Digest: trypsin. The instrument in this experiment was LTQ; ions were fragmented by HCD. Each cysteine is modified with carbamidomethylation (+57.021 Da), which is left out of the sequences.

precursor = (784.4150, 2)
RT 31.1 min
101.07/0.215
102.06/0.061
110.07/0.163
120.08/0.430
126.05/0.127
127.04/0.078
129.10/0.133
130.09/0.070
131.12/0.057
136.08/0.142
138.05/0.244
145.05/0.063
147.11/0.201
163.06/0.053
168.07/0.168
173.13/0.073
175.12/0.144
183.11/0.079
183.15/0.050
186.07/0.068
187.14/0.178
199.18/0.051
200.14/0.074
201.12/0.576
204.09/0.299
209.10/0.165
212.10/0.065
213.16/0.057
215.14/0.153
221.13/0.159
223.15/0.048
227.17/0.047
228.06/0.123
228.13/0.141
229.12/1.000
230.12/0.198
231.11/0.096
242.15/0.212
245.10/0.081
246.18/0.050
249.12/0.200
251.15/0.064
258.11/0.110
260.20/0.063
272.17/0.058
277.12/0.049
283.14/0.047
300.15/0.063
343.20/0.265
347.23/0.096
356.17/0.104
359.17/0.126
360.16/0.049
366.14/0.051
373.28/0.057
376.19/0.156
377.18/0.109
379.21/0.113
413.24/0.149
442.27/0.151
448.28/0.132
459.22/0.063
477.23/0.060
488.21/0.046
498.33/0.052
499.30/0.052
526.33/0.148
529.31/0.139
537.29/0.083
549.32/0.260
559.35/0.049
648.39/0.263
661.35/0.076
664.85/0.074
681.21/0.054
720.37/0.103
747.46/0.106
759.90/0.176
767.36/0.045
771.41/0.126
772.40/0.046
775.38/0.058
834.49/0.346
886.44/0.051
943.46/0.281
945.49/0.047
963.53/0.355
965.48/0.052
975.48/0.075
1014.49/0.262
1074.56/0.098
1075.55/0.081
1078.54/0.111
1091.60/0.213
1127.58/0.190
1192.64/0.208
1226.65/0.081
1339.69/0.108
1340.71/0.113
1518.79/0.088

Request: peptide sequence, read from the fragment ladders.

The neutral mass of the precursor (m/z 784.4150, 2+) is 1566.815 Da.

We read the y series from the C-terminus, starting from water plus a proton (19.018):
y1 147.11: +128.09 = K
y2 246.18: +99.07 = V
y3 347.23: +101.05 = T
y4 448.28: +101.05 = T
y5 549.32: +101.04 = T
y6 648.39: +99.07 = V
y7 747.46: +99.07 = V
y8 834.49: +87.03 = S
y9 963.53: +129.04 = E
y10 1091.60: +128.07 = Q
y11 1192.64: +101.04 = T
y12 1339.69: +147.05 = F
Intact peptide (MH+) less the final y ion: 228.13 = a gap (residues unknown)

The b-ion series, read from the N-terminus, with a start of 1.007 (one proton):
b2 229.12: +228.11 = perhaps D + L/I, or E + V, or M + P (order unknown)
b3 376.19: +147.07 = F
b4 477.23: +101.04 = T

These steps get as far as <228.11>FTQESVVTTTVK, leaving the gaps open.

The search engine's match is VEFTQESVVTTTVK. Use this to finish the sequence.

228.11 = VE (calculated 228.111)
Whole peptide: calculated 1566.814 Da, measured 1566.815.

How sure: secure
Fragment ions:
ion	m/z
immonium Q	101.07
immonium E	102.06
immonium F	120.08
y1-H2O	129.10
y1-NH3	130.09
y1	147.11
a2	201.12
b2	229.12
y2	246.18
y3	347.23
b3	376.19
int. FTQ	377.18
y4	448.28
b4-H2O	459.22
b4	477.23
y10-H2O++	537.29
y5	549.32
y6	648.39
y12-H2O++	661.35
y7	747.46
y8	834.49
y9	963.53
y10-NH3	1074.56
y10	1091.60
y11	1192.64
y12	1339.69
Probable second peptide in the scan: TIQVLAGDGNAPGSIR, 2+, precursor 784.92. Ions: y1 175.12, b2 215.14, b3 343.20, b4 442.27, y5 529.31, y8 771.41, y9 886.44, y10 943.46, y11 1014.49, y12 1127.58, y13 1226.65